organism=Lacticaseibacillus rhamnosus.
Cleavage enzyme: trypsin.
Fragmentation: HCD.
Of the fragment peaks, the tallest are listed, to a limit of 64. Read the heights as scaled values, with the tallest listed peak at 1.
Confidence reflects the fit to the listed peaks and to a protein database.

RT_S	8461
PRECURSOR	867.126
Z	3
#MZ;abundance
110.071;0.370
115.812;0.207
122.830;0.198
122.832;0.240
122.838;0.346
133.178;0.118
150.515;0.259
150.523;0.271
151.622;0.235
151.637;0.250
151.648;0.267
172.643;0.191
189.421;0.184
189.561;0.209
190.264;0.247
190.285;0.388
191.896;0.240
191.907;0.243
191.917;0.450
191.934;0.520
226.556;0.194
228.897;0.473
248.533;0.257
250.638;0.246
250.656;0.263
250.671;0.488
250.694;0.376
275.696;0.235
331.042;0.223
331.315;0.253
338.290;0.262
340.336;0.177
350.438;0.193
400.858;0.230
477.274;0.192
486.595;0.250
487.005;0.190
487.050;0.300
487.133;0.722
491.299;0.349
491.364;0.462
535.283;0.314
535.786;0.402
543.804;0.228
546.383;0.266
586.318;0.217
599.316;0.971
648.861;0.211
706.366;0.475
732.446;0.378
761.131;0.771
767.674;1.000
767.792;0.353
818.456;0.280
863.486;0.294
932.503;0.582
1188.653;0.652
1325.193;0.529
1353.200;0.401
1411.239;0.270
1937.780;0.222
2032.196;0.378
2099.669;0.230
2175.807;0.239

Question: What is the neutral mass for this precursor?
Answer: It comes to 2598.356 Da, via (m/z − 1.00728) × 3.

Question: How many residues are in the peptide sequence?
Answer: The peptide has 19 residues.

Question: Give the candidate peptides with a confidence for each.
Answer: {"(+229.16)-VDNFLNHQVDPDLMADLGK(+229.16)": "99%"}

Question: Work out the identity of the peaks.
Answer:
m/z 546.383: y(3)
m/z 732.446: y(5)
m/z 863.486: y(6)
m/z 1188.653: y(9)
m/z 818.456: b(5)
m/z 932.503: b(6)
m/z 535.283: b(7)^2+
m/z 599.316: b(8)^2+
m/z 706.366: b(10)^2+
m/z 586.318: y(9)-17^2+
m/z 110.071: H immonium
m/z 535.786: b(7)^2+ isotope